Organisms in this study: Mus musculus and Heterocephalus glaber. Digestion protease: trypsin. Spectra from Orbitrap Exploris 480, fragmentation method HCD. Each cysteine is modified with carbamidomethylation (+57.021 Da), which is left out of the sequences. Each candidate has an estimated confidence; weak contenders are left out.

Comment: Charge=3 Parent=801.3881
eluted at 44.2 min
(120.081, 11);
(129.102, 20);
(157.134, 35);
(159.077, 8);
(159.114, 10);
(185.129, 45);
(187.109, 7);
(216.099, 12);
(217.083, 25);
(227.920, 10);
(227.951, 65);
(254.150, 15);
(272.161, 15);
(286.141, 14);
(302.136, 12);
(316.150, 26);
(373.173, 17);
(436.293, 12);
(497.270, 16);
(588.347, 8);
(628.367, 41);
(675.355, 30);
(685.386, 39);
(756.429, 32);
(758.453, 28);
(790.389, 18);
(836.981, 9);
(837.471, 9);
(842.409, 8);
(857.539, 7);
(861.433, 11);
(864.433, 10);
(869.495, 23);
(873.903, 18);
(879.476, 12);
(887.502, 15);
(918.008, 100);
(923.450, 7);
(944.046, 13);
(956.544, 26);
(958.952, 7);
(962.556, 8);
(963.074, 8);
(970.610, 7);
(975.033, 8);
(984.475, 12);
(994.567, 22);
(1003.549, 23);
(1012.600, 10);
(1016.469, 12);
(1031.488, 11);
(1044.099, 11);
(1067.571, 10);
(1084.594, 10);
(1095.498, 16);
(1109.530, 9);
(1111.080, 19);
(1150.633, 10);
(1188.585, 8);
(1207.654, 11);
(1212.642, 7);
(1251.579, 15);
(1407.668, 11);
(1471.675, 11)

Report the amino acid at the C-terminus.
Lysine (K)

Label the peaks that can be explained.
675.36: y(5), 790.39: y(6) +N(deam), 861.43: y(7) +A, 1095.50: y(9) +SM(ox), 1251.58: y(11) +GV, 1471.68: y(13) +GY, 873.90: y(15)²⁺ +FQ, 923.45: y(16)²⁺ +V, 958.95: y(17)²⁺ +A, 1016.47: y(18)²⁺ +D, 1109.53: y(20)²⁺ +SV, 185.13: b(2) +IA, 272.16: b(3) +S, 129.10: y(1)-H2O, 1031.49: y(9)-CH4SO, 1407.67: y(13)-CH4SO, 984.48: y(18)-CH4SO²⁺, 254.15: b(3)-H2O, 157.13: a(2), 286.14: int. VDA, 302.14: int. SVD, 373.17: int. ASVD, 120.08: immonium F

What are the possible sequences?
IASVDAVFQGYGVSM(ox)AN(deam)GERWK 0.99

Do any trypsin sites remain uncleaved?
No cut occurred after R20, so the count is 1.

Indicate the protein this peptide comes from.
Cytochrome P450 (LOC101716410, A0AAX6QIG1, Heterocephalus glaber), residues 101 to 122.

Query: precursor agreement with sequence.
Compared with the calculated m/z (801.3864), the error amounts to +2.2 ppm.